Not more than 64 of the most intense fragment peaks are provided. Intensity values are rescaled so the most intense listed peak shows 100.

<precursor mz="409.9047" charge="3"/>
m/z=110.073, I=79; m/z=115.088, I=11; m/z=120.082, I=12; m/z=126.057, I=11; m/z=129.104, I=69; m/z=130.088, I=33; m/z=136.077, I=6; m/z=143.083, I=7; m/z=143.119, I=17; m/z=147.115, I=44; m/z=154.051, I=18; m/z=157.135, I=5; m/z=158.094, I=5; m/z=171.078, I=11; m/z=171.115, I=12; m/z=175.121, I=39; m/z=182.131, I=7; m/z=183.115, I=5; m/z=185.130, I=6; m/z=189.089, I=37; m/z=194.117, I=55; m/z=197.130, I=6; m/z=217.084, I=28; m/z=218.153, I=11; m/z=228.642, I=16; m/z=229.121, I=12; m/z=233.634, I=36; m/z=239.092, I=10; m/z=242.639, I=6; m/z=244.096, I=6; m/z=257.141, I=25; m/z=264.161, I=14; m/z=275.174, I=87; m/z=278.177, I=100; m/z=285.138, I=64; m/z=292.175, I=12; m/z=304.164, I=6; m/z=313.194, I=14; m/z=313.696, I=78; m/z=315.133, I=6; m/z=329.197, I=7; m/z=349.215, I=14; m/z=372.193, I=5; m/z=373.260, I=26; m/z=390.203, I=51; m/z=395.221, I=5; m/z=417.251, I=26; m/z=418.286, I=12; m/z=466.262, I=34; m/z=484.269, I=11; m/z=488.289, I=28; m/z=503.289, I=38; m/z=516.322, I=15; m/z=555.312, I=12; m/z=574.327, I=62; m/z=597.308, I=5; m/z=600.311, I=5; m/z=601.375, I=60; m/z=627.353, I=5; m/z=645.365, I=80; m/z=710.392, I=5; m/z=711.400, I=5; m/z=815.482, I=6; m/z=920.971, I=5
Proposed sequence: (+42.01)-LEKAVAALDGAK, probability 99%
Modifications: acetylation on the N-terminus
Error: +4.2 ppm
Organism: Homo sapiens
Order not shown by the fragments: L1-V5
What each peak is:
m/z=110.073, I=79, ion=?; m/z=115.088, I=11, ion=?; m/z=120.082, I=12, ion=?; m/z=126.057, I=11, ion=?; m/z=129.104, I=69, ion=y(1)-H2O; m/z=130.088, I=33, ion=y(1)-NH3; m/z=136.077, I=6, ion=?; m/z=143.083, I=7, ion=?; m/z=143.119, I=17, ion=?; m/z=147.115, I=44, ion=y(1); m/z=154.051, I=18, ion=?; m/z=157.135, I=5, ion=?; m/z=158.094, I=5, ion=?; m/z=171.078, I=11, ion=?; m/z=171.115, I=12, ion=?; m/z=175.121, I=39, ion=?; m/z=182.131, I=7, ion=?; m/z=183.115, I=5, ion=?; m/z=185.130, I=6, ion=?; m/z=189.089, I=37, ion=?; m/z=194.117, I=55, ion=?; m/z=197.130, I=6, ion=?; m/z=217.084, I=28, ion=?; m/z=218.153, I=11, ion=y(2); m/z=228.642, I=16, ion=?; m/z=229.121, I=12, ion=?; m/z=233.634, I=36, ion=?; m/z=239.092, I=10, ion=?; m/z=242.639, I=6, ion=?; m/z=244.096, I=6, ion=DGA internal; m/z=257.141, I=25, ion=?; m/z=264.161, I=14, ion=?; m/z=275.174, I=87, ion=y(3); m/z=278.177, I=100, ion=?; m/z=285.138, I=64, ion=?; m/z=292.175, I=12, ion=?; m/z=304.164, I=6, ion=?; m/z=313.194, I=14, ion=?; m/z=313.696, I=78, ion=?; m/z=315.133, I=6, ion=?; m/z=329.197, I=7, ion=?; m/z=349.215, I=14, ion=?; m/z=372.193, I=5, ion=y(4)-H2O; m/z=373.260, I=26, ion=?; m/z=390.203, I=51, ion=y(4); m/z=395.221, I=5, ion=?; m/z=417.251, I=26, ion=?; m/z=418.286, I=12, ion=?; m/z=466.262, I=34, ion=?; m/z=484.269, I=11, ion=?; m/z=488.289, I=28, ion=?; m/z=503.289, I=38, ion=y(5); m/z=516.322, I=15, ion=?; m/z=555.312, I=12, ion=?; m/z=574.327, I=62, ion=y(6); m/z=597.308, I=5, ion=?; m/z=600.311, I=5, ion=?; m/z=601.375, I=60, ion=?; m/z=627.353, I=5, ion=y(7)-H2O; m/z=645.365, I=80, ion=y(7); m/z=710.392, I=5, ion=?; m/z=711.400, I=5, ion=?; m/z=815.482, I=6, ion=?; m/z=920.971, I=5, ion=?

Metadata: Organism(s): Homo sapiens. Acquired with HCD fragmentation.